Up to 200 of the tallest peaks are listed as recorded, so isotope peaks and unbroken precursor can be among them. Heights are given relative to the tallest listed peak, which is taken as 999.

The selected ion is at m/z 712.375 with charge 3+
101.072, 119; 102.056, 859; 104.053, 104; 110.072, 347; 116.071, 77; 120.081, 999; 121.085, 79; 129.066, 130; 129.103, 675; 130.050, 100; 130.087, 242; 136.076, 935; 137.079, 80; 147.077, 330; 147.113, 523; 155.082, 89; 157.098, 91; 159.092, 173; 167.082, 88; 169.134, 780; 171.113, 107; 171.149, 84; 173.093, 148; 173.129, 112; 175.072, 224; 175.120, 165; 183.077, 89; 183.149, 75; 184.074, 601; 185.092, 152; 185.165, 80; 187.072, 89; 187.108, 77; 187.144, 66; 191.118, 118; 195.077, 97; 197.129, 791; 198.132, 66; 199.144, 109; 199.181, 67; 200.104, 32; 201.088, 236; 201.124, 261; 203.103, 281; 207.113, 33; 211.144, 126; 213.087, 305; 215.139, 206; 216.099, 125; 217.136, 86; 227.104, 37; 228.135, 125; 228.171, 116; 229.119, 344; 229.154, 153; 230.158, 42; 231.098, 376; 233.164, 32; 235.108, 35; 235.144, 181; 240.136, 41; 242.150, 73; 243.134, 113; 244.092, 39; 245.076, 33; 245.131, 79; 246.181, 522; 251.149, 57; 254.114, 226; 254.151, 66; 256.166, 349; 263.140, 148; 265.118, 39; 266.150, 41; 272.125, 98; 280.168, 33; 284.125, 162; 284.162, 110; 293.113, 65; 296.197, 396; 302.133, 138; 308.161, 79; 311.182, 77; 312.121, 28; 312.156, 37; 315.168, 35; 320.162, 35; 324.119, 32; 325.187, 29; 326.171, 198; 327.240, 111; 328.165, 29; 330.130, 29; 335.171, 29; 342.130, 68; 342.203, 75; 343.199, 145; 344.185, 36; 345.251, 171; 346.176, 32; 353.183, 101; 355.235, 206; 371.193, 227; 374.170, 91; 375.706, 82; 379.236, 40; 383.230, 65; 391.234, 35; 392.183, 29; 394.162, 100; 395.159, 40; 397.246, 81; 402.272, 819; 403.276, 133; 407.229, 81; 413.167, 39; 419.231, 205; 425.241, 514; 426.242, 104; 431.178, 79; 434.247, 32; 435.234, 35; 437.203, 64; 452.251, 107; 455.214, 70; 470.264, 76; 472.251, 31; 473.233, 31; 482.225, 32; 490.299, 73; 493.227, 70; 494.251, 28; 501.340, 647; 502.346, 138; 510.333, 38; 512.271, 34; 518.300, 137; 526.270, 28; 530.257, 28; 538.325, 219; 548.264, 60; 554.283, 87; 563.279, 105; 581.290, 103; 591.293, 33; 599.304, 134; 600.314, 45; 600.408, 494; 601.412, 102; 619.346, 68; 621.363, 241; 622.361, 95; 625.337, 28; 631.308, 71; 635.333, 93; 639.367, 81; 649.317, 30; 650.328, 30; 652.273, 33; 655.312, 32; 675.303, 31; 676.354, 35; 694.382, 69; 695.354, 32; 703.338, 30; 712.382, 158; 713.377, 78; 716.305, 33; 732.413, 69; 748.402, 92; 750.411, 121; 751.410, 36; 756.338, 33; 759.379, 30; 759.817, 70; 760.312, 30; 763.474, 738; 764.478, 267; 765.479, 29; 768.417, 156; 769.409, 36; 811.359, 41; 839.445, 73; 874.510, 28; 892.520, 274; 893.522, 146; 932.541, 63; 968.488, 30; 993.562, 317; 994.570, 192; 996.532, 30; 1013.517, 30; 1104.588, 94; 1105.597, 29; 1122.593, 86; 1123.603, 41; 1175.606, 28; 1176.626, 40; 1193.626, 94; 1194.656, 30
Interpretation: SSPVVELTEAETEYVVGVVK
Confidence in the match: 99%
Modified residues: none
Elemental formula: C95H155N21O34
Theoretical neutral mass: 2134.1045 Da
Share of listed intensity explained: 51%
Backbone bonds with an ion: 15 of 19
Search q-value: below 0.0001
From protein: Coatomer subunit gamma (NCU01992, Q7SFN9)
Precursor neutral mass: 2134.103 Da
Order not fixed by the main ion series: L7-A10
Fragment annotation: y1 (147.113), y2 (246.181), y3 (345.251), y3^2 (173.129), y4 (402.272), y5 (501.340), y6 (600.408), y7 (763.474), y8 (892.520), y9 (993.562), y10 (1122.593), b2 (175.072), b3 (272.125), b4 (371.193), b5 (470.264), b6 (599.304), b10 (1013.517), y1-18 (129.103), y1-17 (130.087), y2-18 (228.171), y2-17 (229.154), y3-18 (327.240), y8-18 (874.510), y10-18 (1104.588), y11-17 (1176.626), b3-18 (254.114), b4-18 (353.183), b5-18 (452.251), b6-18 (581.290), b7-18 (694.382), a2 (147.077), a4 (343.199), internal VVG (256.166), internal SPV-18 (266.150), internal TEA-18 (284.125), internal SPV (284.162), internal PVV (296.197), internal TEA (302.133), internal EAE-18 (312.121), internal ELT-18 (326.171), internal EAE (330.130), internal VEL (342.203), internal ELT (344.185), internal VVGV (355.235), internal EYV-18 (374.170), internal SPVV (383.230), internal EYV (392.183), internal TEY (394.162), internal YVVG (419.231), internal PVVE (425.241), internal TEAE (431.178), internal TEYV (493.227), internal PVVEL (538.325), Imm-E (102.056), Imm-Y (136.076), Imm-Y iso1 (137.079), y2-17 iso1 (230.158), y4 iso1 (403.276), internal PVVE iso1 (426.242), y5 iso1 (502.346), y6 iso1 (601.412), y7 iso1 (764.478), y7 iso2 (765.479), y8 iso1 (893.522), y9 iso1 (994.570), y10-18 iso1 (1105.597), y10 iso1 (1123.603)

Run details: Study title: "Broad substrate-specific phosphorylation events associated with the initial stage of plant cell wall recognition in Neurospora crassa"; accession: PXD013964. The sample originates from Neurospora crassa. Protease used: trypsin. The peptides were measured on Q Exactive.